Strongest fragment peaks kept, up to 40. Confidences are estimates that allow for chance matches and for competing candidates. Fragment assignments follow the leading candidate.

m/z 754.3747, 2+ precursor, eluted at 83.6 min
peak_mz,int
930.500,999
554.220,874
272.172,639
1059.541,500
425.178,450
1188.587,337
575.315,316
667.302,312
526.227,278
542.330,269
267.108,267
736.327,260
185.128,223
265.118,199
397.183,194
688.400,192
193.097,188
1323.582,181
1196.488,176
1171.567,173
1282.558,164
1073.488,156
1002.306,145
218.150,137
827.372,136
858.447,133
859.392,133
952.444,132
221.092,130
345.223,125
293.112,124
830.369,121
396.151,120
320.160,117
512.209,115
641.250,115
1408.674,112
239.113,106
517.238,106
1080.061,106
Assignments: 345.223 is y3, 575.315 is y5, 688.400 is y6, 930.500 is y9, 1059.541 is y10, 1188.587 is y11, 1408.674 is y13, 320.160 is b3, 1171.567 is y11-NH3
Suggested sequence: VGYEEGGQLTEAVR
Confidence in the match: 99%
Modifications: none
Molecular formula: C64H102N18O24
Theoretical neutral mass: 1506.7314 Da
Bond coverage: 7 of 13
Taxon: Chlorobaculum tepidum
Peptide ends: one end was not made by the enzyme
Order not shown by the fragments: G2-Y3, G6-Q8, T10-E11, A12-R14

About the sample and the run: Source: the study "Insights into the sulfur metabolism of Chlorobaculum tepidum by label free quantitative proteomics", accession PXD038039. The sample was prepared from Chlorobaculum tepidum TLS. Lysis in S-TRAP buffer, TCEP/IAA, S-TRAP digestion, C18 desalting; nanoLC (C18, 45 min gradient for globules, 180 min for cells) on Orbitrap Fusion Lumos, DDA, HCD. Sample conditions: material: whole cell lysate; time: 40 hours post incubation. The proteins had been digested by trypsin. Ion dissociation was performed by HCD.